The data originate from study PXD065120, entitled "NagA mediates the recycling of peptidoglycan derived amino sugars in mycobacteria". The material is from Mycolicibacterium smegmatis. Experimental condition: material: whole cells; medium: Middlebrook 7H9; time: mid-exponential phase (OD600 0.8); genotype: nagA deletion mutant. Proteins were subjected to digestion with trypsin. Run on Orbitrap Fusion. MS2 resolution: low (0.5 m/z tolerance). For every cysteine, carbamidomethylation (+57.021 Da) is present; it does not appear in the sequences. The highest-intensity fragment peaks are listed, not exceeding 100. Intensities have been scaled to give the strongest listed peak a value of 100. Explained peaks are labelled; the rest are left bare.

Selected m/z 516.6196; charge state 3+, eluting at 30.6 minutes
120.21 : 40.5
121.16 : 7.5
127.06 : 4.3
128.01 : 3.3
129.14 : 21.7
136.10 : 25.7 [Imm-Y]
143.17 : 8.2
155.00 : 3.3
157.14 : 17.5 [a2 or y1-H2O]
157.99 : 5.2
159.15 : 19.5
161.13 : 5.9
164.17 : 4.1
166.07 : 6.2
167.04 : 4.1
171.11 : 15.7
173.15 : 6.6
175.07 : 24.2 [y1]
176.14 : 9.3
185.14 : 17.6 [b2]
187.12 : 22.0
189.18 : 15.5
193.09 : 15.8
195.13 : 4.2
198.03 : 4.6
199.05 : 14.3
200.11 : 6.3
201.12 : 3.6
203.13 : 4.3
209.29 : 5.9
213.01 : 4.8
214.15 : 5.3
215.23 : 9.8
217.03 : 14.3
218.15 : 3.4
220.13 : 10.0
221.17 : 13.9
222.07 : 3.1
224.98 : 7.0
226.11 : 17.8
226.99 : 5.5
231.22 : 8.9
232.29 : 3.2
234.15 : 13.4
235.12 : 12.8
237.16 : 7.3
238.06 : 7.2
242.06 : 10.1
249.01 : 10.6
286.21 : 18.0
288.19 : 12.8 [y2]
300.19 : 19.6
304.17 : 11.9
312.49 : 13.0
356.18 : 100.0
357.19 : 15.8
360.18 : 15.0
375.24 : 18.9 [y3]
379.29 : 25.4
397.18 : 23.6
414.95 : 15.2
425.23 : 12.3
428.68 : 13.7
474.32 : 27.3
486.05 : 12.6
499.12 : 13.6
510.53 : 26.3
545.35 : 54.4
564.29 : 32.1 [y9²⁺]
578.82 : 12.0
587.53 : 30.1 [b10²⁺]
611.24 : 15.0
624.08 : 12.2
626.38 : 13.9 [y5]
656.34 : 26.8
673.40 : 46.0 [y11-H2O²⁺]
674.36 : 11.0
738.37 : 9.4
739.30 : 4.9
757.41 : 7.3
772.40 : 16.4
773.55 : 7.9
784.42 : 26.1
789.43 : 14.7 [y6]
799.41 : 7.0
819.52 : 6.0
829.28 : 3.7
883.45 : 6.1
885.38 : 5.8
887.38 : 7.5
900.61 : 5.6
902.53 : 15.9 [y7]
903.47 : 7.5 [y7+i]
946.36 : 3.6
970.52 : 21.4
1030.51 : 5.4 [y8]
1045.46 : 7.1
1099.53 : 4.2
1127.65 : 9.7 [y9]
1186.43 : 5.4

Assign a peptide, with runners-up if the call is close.
ALVHPQIYNHSIR
Confidence: almost certain, 99%

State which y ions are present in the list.
y1, y2, y3, y5, y6, y7, y8 and y9.

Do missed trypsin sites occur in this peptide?
Missed sites: 0.

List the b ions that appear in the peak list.
b2 and b10.

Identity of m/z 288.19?
For m/z 288.19, the assignment is y2: the last 2 residues (IR), charge 1+.